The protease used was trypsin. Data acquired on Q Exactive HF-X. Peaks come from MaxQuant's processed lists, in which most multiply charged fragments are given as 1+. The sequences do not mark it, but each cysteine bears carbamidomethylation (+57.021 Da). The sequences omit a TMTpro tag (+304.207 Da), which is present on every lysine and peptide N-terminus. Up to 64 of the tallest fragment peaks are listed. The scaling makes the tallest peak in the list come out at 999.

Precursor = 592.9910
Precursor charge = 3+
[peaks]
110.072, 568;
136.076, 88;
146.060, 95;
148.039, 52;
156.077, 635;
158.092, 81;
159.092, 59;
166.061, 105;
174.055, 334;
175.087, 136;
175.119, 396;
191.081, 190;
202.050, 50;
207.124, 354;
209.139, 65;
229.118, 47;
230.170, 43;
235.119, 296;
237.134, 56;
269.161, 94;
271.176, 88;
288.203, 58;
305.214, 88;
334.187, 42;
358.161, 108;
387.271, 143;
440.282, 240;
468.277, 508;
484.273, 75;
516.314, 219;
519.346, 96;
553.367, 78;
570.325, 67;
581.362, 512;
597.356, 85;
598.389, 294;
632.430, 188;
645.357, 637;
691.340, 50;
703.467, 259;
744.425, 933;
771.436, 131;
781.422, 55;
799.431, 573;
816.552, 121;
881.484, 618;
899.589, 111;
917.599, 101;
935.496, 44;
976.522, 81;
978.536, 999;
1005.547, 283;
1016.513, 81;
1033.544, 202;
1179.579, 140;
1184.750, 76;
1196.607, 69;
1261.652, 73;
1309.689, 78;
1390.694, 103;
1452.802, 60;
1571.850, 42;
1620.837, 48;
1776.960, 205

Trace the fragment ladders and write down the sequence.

The precursor ion at m/z 592.9910 carries charge 3+, so its neutral mass is 1775.951 Da.

y ions: C-terminus first, starting mass water plus a proton (19.018):
y1 175.119: +156.101 = R
y2 288.203: +113.084 = L/I
y3 387.271: +99.068 = V
y4 516.314: +129.043 = E
y5 645.357: +129.043 = E
y6 744.425: +99.068 = V
y7 881.484: +137.059 = H
y8 978.536: +97.052 = P
y(n) 1196.607: +218.071 = a gap that could be A + M(+15.99), or M + S
y(n) 1309.689: +113.082 = L/I
Mass difference, last y ion to MH+: 467.27 = Y with the terminal +304.21

b series from the N-terminal end, starting value H+ (1.007):
b1 468.277: +467.270 = Y with the terminal +304.21
b2 581.362: +113.085 = L/I
b(n) 799.431: +218.069 = a gap that could be A + M(+15.99), or M + S
b(n) 1033.544: +234.113 = a gap that could be A + Y, or F + S, or H + P
b(n) 1261.652: +228.108 = a gap that could be D + L/I, or E + V, or M + P
b(n) 1390.694: +129.042 = E
MH+ minus water minus the last b ion: 368.25 = a gap of unknown composition

Combined: YL(218.069 Da)PHVEEVLR. These steps give only the mass of each gap. L stands for leucine or isoleucine, which have the same mass.

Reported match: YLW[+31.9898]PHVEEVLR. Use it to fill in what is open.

The gap of 218.069 is W[+31.9898], calculated 218.069.
Peptide mass: 1775.953 Da (calculated).

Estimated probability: 90%
Matched peaks:
  110.072 Imm-H
  136.076 Imm-Y
  158.092 y1-NH3
  159.092 Imm-W
  175.119 y1
  207.124 int. PH-CO
  209.139 int. HV-CO
  229.118 int. VE
  235.119 int. PH
  237.134 int. HV
  271.176 y2-NH3
  288.203 y2
  305.214 intact tag
  334.187 int. PHV
  358.161 int. VEE
  387.271 y3
  440.282 a1
  468.277 b1
  516.314 y4
  553.367 a2
  581.362 b2
  645.357 y5
  691.340 int. PHVEEV
  744.425 y6
  771.436 a3
  781.422 b3-H2O
  799.431 b3
  881.484 y7
  978.536 y8
  1005.547 a5
  1033.544 b5
  1179.579 y9-NH3
  1196.607 y9
  1261.652 b7
  1309.689 y10
  1390.694 b8
  1776.960 precursor